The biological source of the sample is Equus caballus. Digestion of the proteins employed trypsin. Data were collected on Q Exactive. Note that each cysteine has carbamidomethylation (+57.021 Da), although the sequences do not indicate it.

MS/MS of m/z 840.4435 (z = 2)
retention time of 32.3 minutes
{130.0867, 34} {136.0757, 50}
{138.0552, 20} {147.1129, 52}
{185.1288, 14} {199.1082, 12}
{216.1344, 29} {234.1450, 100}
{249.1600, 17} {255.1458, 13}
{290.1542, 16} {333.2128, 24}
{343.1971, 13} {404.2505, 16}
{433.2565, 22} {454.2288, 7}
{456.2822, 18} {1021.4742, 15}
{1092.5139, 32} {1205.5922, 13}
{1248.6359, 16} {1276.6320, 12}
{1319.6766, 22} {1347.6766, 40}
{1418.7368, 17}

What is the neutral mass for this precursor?
Result 1678.872 Da; calc: (m/z − 1.00728) × 2.

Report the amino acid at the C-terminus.
That is lysine (K).

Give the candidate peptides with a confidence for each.
YIRPTCTEALAAVSK [99%]

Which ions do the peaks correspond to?
130.0867 [y1-NH3], 136.0757 [immonium Y], 147.1129 [y1], 185.1288 [int. AL], 199.1082 [int. PT], 216.1344 [y2-H2O], 234.1450 [y2], 249.1600 [a2], 333.2128 [y3], 404.2505 [y4], 433.2565 [b3], 1021.4742 [b8], 1092.5139 [b9], 1205.5922 [b10], 1248.6359 [a11], 1276.6320 [b11], 1319.6766 [a12], 1347.6766 [b12]